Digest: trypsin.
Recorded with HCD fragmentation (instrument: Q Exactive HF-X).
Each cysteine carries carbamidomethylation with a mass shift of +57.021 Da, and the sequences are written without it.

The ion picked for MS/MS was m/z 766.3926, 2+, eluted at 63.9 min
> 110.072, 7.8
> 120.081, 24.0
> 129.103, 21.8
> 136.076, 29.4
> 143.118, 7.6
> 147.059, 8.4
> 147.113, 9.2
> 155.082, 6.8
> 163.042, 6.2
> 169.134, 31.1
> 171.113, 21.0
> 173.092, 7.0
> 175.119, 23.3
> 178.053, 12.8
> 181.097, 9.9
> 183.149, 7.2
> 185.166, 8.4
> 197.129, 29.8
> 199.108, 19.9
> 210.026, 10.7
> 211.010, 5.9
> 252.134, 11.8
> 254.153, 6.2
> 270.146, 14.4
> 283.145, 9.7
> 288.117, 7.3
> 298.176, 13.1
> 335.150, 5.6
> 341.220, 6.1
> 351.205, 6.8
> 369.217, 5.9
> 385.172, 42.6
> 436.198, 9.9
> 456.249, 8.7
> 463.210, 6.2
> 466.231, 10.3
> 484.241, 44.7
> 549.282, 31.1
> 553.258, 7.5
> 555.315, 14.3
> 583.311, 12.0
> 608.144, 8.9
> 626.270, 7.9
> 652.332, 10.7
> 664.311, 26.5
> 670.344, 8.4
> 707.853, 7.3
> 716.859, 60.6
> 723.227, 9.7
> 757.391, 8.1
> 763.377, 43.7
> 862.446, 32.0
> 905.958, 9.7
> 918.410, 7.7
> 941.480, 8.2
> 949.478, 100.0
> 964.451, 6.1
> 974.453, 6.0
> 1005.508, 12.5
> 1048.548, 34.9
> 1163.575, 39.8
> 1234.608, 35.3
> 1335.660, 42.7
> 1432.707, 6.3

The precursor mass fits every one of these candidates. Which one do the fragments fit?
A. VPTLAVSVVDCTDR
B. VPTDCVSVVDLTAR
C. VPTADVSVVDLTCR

VPTADVSVVDLTCR, listed as C. Ion types: b and y; matched: 7 for A, 7 for B and 20 for C.

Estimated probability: 99%
Matched peaks: 175.12 y1; 335.15 y2; 436.20 y3; 549.28 y4; 664.31 y5; 763.38 y6; 862.45 y7; 949.48 y8; 1048.55 y9; 1163.58 y10; 1234.61 y11; 1335.66 y12; 1432.71 y13; 716.86 y13 2+; 197.13 b2; 298.18 b3; 369.22 b4; 484.24 b5; 583.31 b6; 670.34 b7; 707.85 y13-H2O 2+; 351.21 b4-H2O; 466.23 b5-H2O; 652.33 b7-H2O; 169.13 a2; 341.22 a4; 456.25 a5; 555.32 a6; 757.39 precursor-H2O 2+; 155.08 internal TA-H2O; 171.11 internal PT-CO; 173.09 internal TA; 181.10 internal PT-H2O; 199.11 internal PT; 252.13 internal PTA-H2O; 270.15 internal PTA; 288.12 internal TAD; 385.17 internal PTAD